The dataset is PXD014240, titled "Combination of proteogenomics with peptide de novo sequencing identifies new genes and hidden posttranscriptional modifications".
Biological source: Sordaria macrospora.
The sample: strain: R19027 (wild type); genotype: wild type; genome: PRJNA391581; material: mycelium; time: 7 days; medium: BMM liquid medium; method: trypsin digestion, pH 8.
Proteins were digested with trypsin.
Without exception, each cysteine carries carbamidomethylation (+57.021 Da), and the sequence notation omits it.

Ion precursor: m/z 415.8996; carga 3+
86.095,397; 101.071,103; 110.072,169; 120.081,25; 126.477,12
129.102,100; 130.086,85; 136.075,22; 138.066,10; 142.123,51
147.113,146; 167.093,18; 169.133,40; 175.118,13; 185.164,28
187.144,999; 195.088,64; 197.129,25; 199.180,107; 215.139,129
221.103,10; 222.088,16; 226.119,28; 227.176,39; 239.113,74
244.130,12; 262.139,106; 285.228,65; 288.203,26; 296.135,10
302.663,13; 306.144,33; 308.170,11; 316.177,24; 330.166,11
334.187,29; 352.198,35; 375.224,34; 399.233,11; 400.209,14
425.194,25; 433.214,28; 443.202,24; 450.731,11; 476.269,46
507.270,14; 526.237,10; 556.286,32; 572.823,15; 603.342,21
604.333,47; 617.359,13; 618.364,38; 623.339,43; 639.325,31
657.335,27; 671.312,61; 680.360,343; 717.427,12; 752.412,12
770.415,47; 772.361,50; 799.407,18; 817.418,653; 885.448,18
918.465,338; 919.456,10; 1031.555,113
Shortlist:
1. TLITHGFTLDK: secure, 99%
Modified residues: none; Calculated monoisotopic mass: 1244.6765 Da; Species: Sordaria macrospora; Neutral mass: 1244.677 Da; Order not fixed by the main ion series: none
Interpreted peaks: 86.095 imm L/I; 110.072 imm H; 120.081 imm F; 129.102 y1-H2O; 130.086 y1-NH3; 147.113 y1; 167.093 HG-CO internal; 187.144 a2; 195.088 HG internal; 197.129 b2-H2O; 199.180 LI-CO internal; 215.139 b2; 221.103 TH-H2O internal; 227.176 LI internal; 239.113 TH internal; 244.130 y2-H2O; 262.139 y2; 296.135 THG internal; 306.144 GFT internal; 330.166 TLD internal; 334.187 ITH-H2O internal; 352.198 ITH internal; 375.224 y3; 400.209 y7-H2O(2+); 443.202 THGF internal; 450.731 y8-H2O(2+); 476.269 y4; 507.270 y9-H2O(2+); 572.823 y10(2+); 623.339 y5; 680.360 y6; 752.412 b7-H2O; 770.415 b7; 799.407 y7-H2O; 817.418 y7; 918.465 y8; 1031.555 y9